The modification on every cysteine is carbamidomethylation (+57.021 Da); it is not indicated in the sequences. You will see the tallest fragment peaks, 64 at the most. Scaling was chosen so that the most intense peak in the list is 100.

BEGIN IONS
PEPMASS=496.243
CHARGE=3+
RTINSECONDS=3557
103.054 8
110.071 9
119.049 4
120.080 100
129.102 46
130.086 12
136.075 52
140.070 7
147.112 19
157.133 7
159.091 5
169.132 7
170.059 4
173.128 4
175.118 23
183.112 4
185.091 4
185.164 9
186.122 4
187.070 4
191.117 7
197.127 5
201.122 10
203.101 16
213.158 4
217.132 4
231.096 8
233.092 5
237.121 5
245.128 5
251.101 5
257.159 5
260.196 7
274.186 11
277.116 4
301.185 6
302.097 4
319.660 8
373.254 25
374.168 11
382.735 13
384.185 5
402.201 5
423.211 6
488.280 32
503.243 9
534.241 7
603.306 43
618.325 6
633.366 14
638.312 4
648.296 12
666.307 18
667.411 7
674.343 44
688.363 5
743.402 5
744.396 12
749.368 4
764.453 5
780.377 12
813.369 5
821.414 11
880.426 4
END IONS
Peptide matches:
- SGKETYFADDVVR	99%
Modifications: none; Chemical formula: C65H99N17O23; Bonds covered: 9 of 12; Neutral mass: 1485.707 Da
Fragment ions: F immonium 120.080 | Y immonium 136.075 | y6 674.343 | y5 603.306 | y4 488.280 | y3 373.254 | y1 175.118 | b6 666.307 | int(ET-CO) 203.101 | b6-H2O 648.296 | y7 821.414 | y2 274.186 | b5 503.243 | int(ET) 231.096 | b4 402.201 | y2-NH3 257.159 | b7 813.369 | b4-H2O 384.185 | int(GK) 186.122 | int(AD) 187.070 | int(ADD) 302.097 | a6 638.312

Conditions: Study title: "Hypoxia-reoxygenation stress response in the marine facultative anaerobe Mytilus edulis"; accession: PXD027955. The sample was obtained from Mytilus edulis. Experimental condition: material: digestive gland mitochondria; extract: phosphoprotein enrichment; treatment: hypoxia-reoxygenation (10 min anoxia, 15 min reoxygenation). Digestion: trypsin. Acquisition instrument: Q Exactive.